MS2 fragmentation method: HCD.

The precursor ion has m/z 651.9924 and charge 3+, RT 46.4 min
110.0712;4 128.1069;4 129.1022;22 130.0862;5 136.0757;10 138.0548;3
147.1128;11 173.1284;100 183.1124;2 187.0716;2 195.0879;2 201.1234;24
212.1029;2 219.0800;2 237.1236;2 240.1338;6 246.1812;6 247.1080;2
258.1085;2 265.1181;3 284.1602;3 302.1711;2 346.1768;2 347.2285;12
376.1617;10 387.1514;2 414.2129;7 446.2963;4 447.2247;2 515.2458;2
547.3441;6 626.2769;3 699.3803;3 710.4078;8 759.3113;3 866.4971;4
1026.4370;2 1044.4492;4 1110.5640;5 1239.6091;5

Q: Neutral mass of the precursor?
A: The neutral mass is 1952.955 Da, from (m/z − 1.00728) × 3.

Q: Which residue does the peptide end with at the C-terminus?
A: Lysine, i.e. K.

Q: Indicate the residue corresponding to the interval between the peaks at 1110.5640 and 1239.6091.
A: The residue mass of glutamate (E) is 129.0426, which matches the gap of 129.0451.

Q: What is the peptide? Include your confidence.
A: TVEGAEKEDEGVYTVTVK 0.99

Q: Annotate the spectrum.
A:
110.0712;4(unassigned) 128.1069;4(unassigned) 129.1022;22(y1-H2O) 130.0862;5(y1-NH3) 136.0757;10(imm(Y)) 138.0548;3(unassigned)
147.1128;11(y1) 173.1284;100(a2) 183.1124;2(b2-H2O) 187.0716;2(EG internal) 195.0879;2(unassigned) 201.1234;24(b2)
212.1029;2(unassigned) 219.0800;2(unassigned) 237.1236;2(YT-CO internal) 240.1338;6(unassigned) 246.1812;6(y2) 247.1080;2(YT-H2O internal)
258.1085;2(EGA internal) 265.1181;3(YT internal) 284.1602;3(unassigned) 302.1711;2(a3) 346.1768;2(unassigned) 347.2285;12(y3)
376.1617;10(unassigned) 387.1514;2(EGAE internal) 414.2129;7(unassigned) 446.2963;4(y4) 447.2247;2(unassigned) 515.2458;2(unassigned)
547.3441;6(y5) 626.2769;3(unassigned) 699.3803;3(unassigned) 710.4078;8(y6) 759.3113;3(unassigned) 866.4971;4(y8)
1026.4370;2(unassigned) 1044.4492;4(unassigned) 1110.5640;5(y10) 1239.6091;5(y11)